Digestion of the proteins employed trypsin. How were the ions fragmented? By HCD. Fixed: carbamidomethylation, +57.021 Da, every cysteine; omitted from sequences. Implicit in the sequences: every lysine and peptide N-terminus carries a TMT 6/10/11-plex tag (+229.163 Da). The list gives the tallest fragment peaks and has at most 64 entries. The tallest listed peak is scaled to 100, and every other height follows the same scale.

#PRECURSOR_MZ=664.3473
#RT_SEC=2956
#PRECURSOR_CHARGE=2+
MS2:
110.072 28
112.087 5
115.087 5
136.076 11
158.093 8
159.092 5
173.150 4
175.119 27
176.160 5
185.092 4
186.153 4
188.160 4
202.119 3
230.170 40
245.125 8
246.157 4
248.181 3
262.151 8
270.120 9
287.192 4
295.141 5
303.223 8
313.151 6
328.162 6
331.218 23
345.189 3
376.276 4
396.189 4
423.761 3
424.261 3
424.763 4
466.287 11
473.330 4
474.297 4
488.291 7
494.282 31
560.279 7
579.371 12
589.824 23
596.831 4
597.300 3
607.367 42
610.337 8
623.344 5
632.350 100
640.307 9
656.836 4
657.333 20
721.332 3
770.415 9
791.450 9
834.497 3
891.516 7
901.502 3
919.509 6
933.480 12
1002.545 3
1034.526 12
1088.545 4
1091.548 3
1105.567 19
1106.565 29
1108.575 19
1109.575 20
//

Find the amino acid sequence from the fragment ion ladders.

The neutral mass is 1326.680 Da for the 2+ precursor at m/z 664.3473.

For the y series, read from the C-terminus and start from water plus a proton (19.018):
y1 175.119: +156.101 = R
y2 262.151: +87.032 = S
y? 721.332: +459.181 = a stretch of undetermined residues
What remains between the final y ion and the whole peptide (MH+)? 606.36 = a stretch of undetermined residues

b series (read from the N-terminus; start 1.007, a proton):
b1 331.218: +330.211 = T with the terminal +229.16
b2 494.282: +163.064 = Y
b3 607.367: +113.085 = L/I
b5 791.450: +184.083 = a gap (could be P + S, in either order)
b6 919.509: +128.059 = Q
From: last b ion; to: whole peptide (MH+ - H2O); difference: 390.17 = a stretch of undetermined residues

Between the cleavages of b 919.509 and y 262.151, by the precursor mass: 147.03 = M(+15.99)

What the steps support is TYL<184.083>QM[Oxidation]SR; they leave the rest open. L is written for L/I.

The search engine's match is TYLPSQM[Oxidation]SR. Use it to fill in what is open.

PS accounts for the 184.083 gap (calc. 184.085).
The peptide's calculated mass is 1326.680 Da.

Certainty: confident, 99%
Marked peaks:
y1: 175.119
y2: 262.151
y6: 721.332
b1: 331.218
b2: 494.282
b3: 607.367
b5: 791.450
b6: 919.509
y1-NH3: 158.093
y2-NH3: 245.125
y3-CH4SO: 345.189
y5-CH4SO: 560.279
y6-CH4SO: 657.333
y7-CH4SO: 770.415
y8-CH4SO: 933.480
b6-H2O: 901.502
b7-CH4SO: 1002.545
a1: 303.223
a2: 466.287
a3: 579.371
a6: 891.516
precursor-CH4SO^2: 632.350
int(PSQ-H2O): 295.141
int(PSQ): 313.151
imm(R-NH3): 112.087
imm(Y): 136.076
intact tag: 230.170